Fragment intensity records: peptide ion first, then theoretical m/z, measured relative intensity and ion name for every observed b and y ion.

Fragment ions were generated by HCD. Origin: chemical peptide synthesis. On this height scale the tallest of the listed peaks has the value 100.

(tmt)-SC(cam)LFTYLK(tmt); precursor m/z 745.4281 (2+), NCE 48
#1 Mz: 317.202 | I: 65 | assignment: b1
#2 Mz: 376.276 | I: 27 | assignment: y1
#3 Mz: 477.233 | I: 100 | assignment: b2
#4 Mz: 489.360 | I: 11 | assignment: y2
#5 Mz: 590.317 | I: 40 | assignment: b3
#6 Mz: 652.423 | I: 4 | assignment: y3
#7 Mz: 737.385 | I: 22 | assignment: b4
#8 Mz: 838.433 | I: 5 | assignment: b5
#9 Mz: 900.539 | I: 2 | assignment: y5
#10 Mz: 1001.496 | I: 1 | assignment: b6

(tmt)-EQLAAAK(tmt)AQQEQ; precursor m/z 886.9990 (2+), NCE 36
#1 Mz: 147.076 | I: 14 | assignment: y1
#2 Mz: 359.213 | I: 81 | assignment: b1
#3 Mz: 404.178 | I: 5 | assignment: y3
#4 Mz: 487.271 | I: 100 | assignment: b2
#5 Mz: 585.866 | I: 47 | assignment: b7++
#6 Mz: 600.355 | I: 54 | assignment: b3
#7 Mz: 621.385 | I: 27 | assignment: b8++
#8 Mz: 671.393 | I: 78 | assignment: b4
#9 Mz: 685.414 | I: 39 | assignment: b9++
#10 Mz: 742.430 | I: 55 | assignment: b5
#11 Mz: 749.443 | I: 27 | assignment: b10++
#12 Mz: 813.467 | I: 39 | assignment: b6
#13 Mz: 813.964 | I: 35 | assignment: b11++
#14 Mz: 960.531 | I: 16 | assignment: y6
#15 Mz: 1031.568 | I: 21 | assignment: y7
#16 Mz: 1102.605 | I: 24 | assignment: y8
#17 Mz: 1170.725 | I: 11 | assignment: b7
#18 Mz: 1173.642 | I: 16 | assignment: y9
#19 Mz: 1286.727 | I: 8 | assignment: y10

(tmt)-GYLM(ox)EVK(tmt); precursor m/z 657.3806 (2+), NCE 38
#1 Mz: 287.192 | I: 51 | assignment: b1
#2 Mz: 376.276 | I: 100 | assignment: y1
#3 Mz: 450.255 | I: 87 | assignment: b2
#4 Mz: 475.344 | I: 69 | assignment: y2
#5 Mz: 563.339 | I: 63 | assignment: b3
#6 Mz: 604.387 | I: 42 | assignment: y3
#7 Mz: 710.374 | I: 6 | assignment: b4
#8 Mz: 751.422 | I: 6 | assignment: y4
#9 Mz: 839.417 | I: 11 | assignment: b5
#10 Mz: 938.485 | I: 6 | assignment: b6

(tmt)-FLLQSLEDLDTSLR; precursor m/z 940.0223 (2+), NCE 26
#1 Mz: 175.119 | I: 21 | assignment: y1
#2 Mz: 288.203 | I: 3 | assignment: y2
#3 Mz: 375.235 | I: 5 | assignment: y3
#4 Mz: 377.239 | I: 31 | assignment: b1
#5 Mz: 476.283 | I: 100 | assignment: y4
#6 Mz: 490.323 | I: 38 | assignment: b2
#7 Mz: 591.310 | I: 7 | assignment: y5
#8 Mz: 603.407 | I: 36 | assignment: b3
#9 Mz: 704.394 | I: 75 | assignment: y6
#10 Mz: 731.465 | I: 29 | assignment: b4
#11 Mz: 818.497 | I: 14 | assignment: b5
#12 Mz: 819.421 | I: 17 | assignment: y7
#13 Mz: 948.463 | I: 13 | assignment: y8
#14 Mz: 1060.624 | I: 19 | assignment: b7
#15 Mz: 1061.547 | I: 12 | assignment: y9
#16 Mz: 1148.579 | I: 30 | assignment: y10
#17 Mz: 1175.651 | I: 60 | assignment: b8
#18 Mz: 1276.638 | I: 31 | assignment: y11
#19 Mz: 1288.735 | I: 7 | assignment: b9
#20 Mz: 1389.722 | I: 26 | assignment: y12
#21 Mz: 1403.762 | I: 65 | assignment: b10
#22 Mz: 1502.806 | I: 22 | assignment: y13
#23 Mz: 1504.810 | I: 7 | assignment: b11
#24 Mz: 1591.842 | I: 3 | assignment: b12
#25 Mz: 1704.926 | I: 5 | assignment: b13